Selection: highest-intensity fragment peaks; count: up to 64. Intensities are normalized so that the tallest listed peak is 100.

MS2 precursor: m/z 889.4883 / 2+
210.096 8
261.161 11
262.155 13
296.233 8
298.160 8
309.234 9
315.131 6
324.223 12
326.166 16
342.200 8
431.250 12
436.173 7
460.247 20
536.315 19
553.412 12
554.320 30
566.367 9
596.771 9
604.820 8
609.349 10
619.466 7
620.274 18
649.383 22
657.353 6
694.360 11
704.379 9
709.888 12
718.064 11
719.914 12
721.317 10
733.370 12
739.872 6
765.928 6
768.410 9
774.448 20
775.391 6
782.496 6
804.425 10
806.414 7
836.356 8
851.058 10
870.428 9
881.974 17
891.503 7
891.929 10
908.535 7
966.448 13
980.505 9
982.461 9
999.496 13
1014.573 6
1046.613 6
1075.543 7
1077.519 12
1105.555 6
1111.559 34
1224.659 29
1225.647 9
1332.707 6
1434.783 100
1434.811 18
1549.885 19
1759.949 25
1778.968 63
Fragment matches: 261.161 y2; 460.247 y4; 620.274 y5; 733.370 y6; 870.428 y7; 1111.559 y9; 1224.659 y10; 1434.783 y12; 774.448 y13++; 554.320 b5; 908.535 b8; 765.928 y13-NH3++; 326.166 b3-H2O; 536.315 b5-H2O; 649.383 b6-H2O; 891.503 b8-NH3
Likeliest peptide: ETLPLLLQHLC[+57.0215]QANK
Confidence: high, 99%
Modifications: carbamidomethylation on C11 | Calculated mass: 1776.9556 Da | Share of listed intensity explained: 41% | From protein: MMS19 nucleotide excision repair protein homolog (Mms19, Q9D071) | Taxon: Mus musculus | Observed mass: 1776.962 Da

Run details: Organism of origin: Mus musculus. Experimental condition: material: sperm from caudal epididymis; time: 8 weeks old; multiplexed genotypes: Tmem232 knockout and wild type. Proteins were cut into peptides with trypsin. Spectrometer: timsTOF Pro. Processing: isotope clusters collapsed and converted to charge 1; other peaks left as measured.